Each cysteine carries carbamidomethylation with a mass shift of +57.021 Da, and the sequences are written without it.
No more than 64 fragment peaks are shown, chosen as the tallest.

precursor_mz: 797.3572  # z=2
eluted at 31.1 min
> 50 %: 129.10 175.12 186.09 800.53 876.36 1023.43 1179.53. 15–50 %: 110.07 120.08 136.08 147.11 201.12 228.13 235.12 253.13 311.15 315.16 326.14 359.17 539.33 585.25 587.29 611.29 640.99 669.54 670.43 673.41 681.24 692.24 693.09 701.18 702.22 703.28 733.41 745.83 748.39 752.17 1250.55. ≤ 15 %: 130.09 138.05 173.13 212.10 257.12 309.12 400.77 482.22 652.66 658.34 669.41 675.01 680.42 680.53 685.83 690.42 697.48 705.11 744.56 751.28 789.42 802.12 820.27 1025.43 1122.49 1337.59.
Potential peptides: {"ANASAGVFCETSSHR": "confident, 99%"}
Modified residues: only the fixed ones
Molecular formula: C64H100N22O24S
Theoretical neutral mass: 1592.7002 Da
Precursor mass error: -0.2 ppm
Bond coverage: 9 of 14
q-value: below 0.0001
Precursor neutral mass: 1592.700 Da
Order taken from the database: A1-N2, C9-E10, T11-H14
Marked peaks: 175.12 y1; 587.29 y5; 876.36 y7; 1023.43 y8; 1122.49 y9; 1179.53 y10; 1250.55 y11; 1337.59 y12; 186.09 b2; 257.12 b3; 326.14 b4-H2O; 228.13 internal AGV; 315.16 internal SAGV; 110.07 imm. H; 120.08 imm. F

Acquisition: Sample species: Schistosoma mansoni. Conditions of this sample: material: male posterior third (back end); time: adult, 45 days after mouse infection; sex: male. Digest: trypsin.